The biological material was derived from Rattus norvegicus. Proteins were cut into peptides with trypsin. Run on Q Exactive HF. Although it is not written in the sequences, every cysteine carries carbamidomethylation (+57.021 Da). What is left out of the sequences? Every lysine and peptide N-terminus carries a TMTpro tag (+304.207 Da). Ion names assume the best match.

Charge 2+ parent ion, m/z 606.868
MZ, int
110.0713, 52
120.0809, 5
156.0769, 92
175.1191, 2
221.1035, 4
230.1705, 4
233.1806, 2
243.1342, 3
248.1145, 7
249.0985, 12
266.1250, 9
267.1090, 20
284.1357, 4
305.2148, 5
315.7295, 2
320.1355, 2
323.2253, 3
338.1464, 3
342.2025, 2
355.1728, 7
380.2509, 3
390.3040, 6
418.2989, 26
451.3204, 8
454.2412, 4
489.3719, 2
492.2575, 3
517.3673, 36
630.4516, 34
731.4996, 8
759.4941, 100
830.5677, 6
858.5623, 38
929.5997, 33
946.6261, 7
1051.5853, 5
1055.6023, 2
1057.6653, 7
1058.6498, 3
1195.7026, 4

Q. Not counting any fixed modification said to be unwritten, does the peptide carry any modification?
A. The answer is no.

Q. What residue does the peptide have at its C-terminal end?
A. H, histidine.

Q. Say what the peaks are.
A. 110.0713 [imm. H], 156.0769 [y1], 243.1342 [int(LE)], 266.1250 [y2-H2O], 267.1090 [y2-NH3], 284.1357 [y2], 305.2148 [tag ion], 338.1464 [y3-NH3], 342.2025 [int(VLE)], 355.1728 [y3], 390.3040 [a1], 418.2989 [b1], 454.2412 [y4], 489.3719 [a2], 517.3673 [b2], 630.4516 [b3], 731.4996 [a4], 759.4941 [b4], 830.5677 [a5], 858.5623 [b5], 929.5997 [b6], 1057.6653 [b7]

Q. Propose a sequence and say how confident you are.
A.
1. LVLEVAQH [99%]

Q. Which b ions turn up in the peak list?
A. b1, b2, b3, b4, b5, b6 and b7.